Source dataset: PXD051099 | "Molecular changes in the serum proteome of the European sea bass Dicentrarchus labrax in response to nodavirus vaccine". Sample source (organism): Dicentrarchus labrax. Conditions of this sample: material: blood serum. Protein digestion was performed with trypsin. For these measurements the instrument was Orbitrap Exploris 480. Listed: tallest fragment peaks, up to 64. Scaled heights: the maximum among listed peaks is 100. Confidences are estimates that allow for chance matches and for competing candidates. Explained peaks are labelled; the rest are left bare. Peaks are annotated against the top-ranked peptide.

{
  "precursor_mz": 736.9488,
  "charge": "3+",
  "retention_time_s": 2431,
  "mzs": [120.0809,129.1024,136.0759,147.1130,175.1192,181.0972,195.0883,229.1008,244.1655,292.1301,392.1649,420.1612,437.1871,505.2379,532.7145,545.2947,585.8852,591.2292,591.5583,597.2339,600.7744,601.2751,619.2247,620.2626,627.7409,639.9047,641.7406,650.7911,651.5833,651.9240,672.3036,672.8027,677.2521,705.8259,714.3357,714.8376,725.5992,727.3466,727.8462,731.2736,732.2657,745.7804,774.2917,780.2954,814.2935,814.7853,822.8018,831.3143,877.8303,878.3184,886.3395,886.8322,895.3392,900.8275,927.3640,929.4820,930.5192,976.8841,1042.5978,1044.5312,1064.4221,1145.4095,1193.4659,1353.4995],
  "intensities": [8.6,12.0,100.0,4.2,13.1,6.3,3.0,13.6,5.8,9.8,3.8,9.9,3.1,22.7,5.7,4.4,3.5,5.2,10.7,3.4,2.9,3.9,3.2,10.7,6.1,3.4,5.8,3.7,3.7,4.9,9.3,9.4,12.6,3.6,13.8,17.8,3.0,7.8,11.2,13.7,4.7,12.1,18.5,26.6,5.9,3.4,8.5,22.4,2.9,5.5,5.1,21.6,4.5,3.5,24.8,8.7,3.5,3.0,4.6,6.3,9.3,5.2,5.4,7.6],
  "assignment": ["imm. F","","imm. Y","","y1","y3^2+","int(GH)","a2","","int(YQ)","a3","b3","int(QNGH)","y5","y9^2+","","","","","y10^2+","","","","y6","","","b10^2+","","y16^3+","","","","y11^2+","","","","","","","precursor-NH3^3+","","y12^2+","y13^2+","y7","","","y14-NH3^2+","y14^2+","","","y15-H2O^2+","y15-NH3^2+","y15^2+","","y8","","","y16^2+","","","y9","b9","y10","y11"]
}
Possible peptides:
* C[Pyro-carbamidomethyl]LYQNGHC[Carbamidomethyl]EHFC[Carbamidomethyl]DGSGER, medium, 70%